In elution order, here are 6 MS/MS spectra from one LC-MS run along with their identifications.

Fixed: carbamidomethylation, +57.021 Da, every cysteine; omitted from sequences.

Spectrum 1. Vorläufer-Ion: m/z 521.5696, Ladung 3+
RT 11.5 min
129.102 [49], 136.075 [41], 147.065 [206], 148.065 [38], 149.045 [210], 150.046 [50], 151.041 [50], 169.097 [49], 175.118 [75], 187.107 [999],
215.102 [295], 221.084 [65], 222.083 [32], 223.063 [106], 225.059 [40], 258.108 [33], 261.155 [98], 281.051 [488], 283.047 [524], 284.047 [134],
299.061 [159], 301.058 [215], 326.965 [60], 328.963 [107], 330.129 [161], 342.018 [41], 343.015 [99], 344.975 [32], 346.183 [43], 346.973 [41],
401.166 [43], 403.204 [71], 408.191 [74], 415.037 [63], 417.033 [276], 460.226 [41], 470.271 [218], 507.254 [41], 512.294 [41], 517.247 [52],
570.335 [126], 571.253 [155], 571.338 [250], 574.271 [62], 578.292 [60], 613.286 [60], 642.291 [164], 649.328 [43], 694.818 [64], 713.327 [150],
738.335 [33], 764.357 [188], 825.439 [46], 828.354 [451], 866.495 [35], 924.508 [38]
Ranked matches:
1) SSYSRFSSSGGGGGGGR (prob. 0.90)
Precursor mass error: +0.0 ppm | Residues the ladder does not order: S4-S7
Interpreted peaks:
mz,ion
136.075,immonium Y
175.118,y1
346.183,y4
403.204,y5
408.191,b7 2+
460.226,y6
517.247,y7
574.271,y8
613.286,y14 2+
694.818,y15 2+
738.335,y16 2+
Probably co-isolated: DVDAAYM[Oxidation]NK/2 at m/z 521.73, with b2 215.102, y2 261.155, b3 330.129, b4 401.166, y4 571.253, y5 642.291, y6 713.327, y7 828.354

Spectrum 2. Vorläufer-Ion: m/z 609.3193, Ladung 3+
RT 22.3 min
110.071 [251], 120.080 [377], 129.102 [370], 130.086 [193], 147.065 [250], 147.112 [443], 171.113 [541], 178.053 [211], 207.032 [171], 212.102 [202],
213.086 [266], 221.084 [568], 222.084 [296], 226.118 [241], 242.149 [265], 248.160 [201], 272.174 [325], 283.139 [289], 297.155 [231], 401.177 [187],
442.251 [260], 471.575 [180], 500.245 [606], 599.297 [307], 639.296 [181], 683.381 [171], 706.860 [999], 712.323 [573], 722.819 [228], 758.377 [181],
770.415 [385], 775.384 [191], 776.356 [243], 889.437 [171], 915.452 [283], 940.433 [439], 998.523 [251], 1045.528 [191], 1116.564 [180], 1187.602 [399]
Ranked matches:
1) IGATAPQAAGVIHTDFEK (prob. 0.99)
Precursor mass error: -0.5 ppm | Residues the ladder does not order: I1-G2, T4-A5, P6-Q7, G10-V11, T14-E17
Interpreted peaks:
mz,ion
110.071,immonium H
120.080,immonium F
129.102,y1-H2O
130.086,y1-NH3
147.112,y1
171.113,b2
242.149,b3
297.155,int(APQ)
639.296,y5
706.860,y13 2+
776.356,y6
889.437,y7
1045.528,y9
1116.564,y10
1187.602,y11

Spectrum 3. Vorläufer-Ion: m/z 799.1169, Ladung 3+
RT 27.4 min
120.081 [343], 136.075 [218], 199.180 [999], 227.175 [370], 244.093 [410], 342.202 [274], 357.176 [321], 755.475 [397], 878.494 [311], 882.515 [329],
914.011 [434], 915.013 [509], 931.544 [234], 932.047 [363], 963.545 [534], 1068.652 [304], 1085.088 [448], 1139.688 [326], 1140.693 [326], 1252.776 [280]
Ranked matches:
1) LLDGAVADM[Oxidation]QLIAGQKPVVTLAR (prob. 0.90)
Precursor mass error: -0.7 ppm | Residues the ladder does not order: G4-A5, D8-L11, G14-K16, P17-R23
Interpreted peaks:
mz,ion
199.180,a2
227.175,b2
244.093,int(DGA)
342.202,b3
357.176,int(LDGA)
755.475,y7
878.494,y16 2+
914.011,y17 2+
931.544,y18-CH4SO 2+
932.047,y18-CH4SO 2+ iso1
963.545,y18 2+
1068.652,y10
1085.088,y21 2+
1139.688,y11
1140.693,y11 iso1
1252.776,y12

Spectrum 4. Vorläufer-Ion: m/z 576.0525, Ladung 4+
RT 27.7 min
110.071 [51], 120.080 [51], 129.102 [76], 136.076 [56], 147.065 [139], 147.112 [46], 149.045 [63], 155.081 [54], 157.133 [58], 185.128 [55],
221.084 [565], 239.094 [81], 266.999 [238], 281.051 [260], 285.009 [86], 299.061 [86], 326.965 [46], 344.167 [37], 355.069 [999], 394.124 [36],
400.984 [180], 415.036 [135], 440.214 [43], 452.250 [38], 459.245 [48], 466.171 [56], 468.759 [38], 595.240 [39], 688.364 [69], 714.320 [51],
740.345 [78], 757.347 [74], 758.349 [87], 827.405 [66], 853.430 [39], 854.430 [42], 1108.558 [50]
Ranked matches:
1) LNEHGYIVPGLGDAGDKIFGTK (prob. 0.90)
Precursor mass error: +0.3 ppm | Residues the ladder does not order: L1-Y6, P9-L11, G12-D13, A14-I18, F19-T21
Interpreted peaks:
mz,ion
110.071,immonium H
120.080,immonium F
129.102,y1-H2O
136.076,immonium Y
147.112,y1
452.250,y4
459.245,y14 3+
468.759,y9 2+
688.364,y14 2+
714.320,b6
827.405,b7
1108.558,y11

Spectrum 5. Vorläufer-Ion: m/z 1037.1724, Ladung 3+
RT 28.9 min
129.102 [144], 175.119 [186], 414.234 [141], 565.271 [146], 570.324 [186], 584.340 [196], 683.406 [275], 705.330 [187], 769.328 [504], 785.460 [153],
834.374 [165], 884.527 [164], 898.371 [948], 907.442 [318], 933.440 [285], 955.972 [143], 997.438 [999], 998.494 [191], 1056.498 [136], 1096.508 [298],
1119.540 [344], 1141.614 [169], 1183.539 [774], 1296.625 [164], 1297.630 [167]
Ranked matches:
1) VGKEGVITVEEGSGLDNELSVVEGM[Oxidation]QFDR (prob. 0.90)
Precursor mass error: +1.0 ppm | Residues the ladder does not order: V1-E4, G5-V6, T8-E11, G12-E18, G24-M25, Q26-D28
Interpreted peaks:
mz,ion
129.102,a2
175.119,y1
414.234,b4
565.271,y4
570.324,b6
683.406,b7
705.330,y6-CH4SO
769.328,y6
834.374,y7-CH4SO
898.371,y7
907.442,b18 2+
933.440,y8-CH4SO
997.438,y8
998.494,b20-H2O 2+
1096.508,y9
1119.540,y10-CH4SO
1141.614,b11
1183.539,y10
1296.625,y11
1297.630,y11 iso1

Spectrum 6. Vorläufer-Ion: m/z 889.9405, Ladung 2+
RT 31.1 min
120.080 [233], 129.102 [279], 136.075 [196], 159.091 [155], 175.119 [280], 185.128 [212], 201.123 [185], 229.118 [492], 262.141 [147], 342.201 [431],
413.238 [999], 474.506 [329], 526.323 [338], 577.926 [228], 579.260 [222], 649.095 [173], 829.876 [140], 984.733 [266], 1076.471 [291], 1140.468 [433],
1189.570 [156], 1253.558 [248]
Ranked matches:
1) DIIAILGM[Oxidation]DELSETDK (prob. 0.90)
Precursor mass error: +0.5 ppm | Residues the ladder does not order: D1-I2, G7-L11, S12-T14, D15-K16
Interpreted peaks:
mz,ion
129.102,y1-H2O
185.128,int(IA)
201.123,a2
229.118,b2
262.141,y2
342.201,b3
413.238,b4
526.323,b5
579.260,y5
1076.471,y10-CH4SO
1140.468,y10
1253.558,y11

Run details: Metaproteomic analysis of biological traces recovered from historical garments to identify proteins from humans, microbes and other organisms. Thirteen textile samples were analysed. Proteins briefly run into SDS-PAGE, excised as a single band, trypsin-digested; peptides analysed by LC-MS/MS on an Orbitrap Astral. Sample details: material: biological traces on historical clothing; extract: SDS-PAGE single band, trypsin digest. The proteins underwent trypsin digestion. The data come from Orbitrap Astral.